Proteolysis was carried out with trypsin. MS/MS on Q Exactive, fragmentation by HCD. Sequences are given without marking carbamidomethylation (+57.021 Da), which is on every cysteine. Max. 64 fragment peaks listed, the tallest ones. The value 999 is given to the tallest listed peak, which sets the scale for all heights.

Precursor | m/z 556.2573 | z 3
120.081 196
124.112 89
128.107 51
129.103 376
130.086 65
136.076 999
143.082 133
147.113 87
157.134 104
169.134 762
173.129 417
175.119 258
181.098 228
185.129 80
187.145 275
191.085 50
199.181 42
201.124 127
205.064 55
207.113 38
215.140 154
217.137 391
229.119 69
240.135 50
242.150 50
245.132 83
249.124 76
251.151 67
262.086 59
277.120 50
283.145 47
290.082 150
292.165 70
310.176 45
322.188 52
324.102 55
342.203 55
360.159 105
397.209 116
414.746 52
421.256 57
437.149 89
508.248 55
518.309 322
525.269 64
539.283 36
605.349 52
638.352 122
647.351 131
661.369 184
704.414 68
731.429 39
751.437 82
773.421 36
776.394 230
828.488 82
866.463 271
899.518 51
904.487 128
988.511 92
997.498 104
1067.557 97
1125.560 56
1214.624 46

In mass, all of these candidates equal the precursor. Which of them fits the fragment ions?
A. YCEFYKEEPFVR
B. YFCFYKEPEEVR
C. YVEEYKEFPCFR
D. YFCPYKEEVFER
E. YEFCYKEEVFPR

A (YCEFYKEEPFVR). Matched b and y fragment ions: 9 for A, 2 for B, 2 for C, 1 for D and 6 for E.

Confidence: confident
Labelled peaks: {"imm. F": 120.081, "imm. Y": 136.076, "y1": 175.119, "b2": 324.102, "y3": 421.256, "int(CEF)": 437.149, "y4": 518.309, "y5": 647.351, "y6": 776.394, "y7": 904.487, "y8": 1067.557, "y9": 1214.624}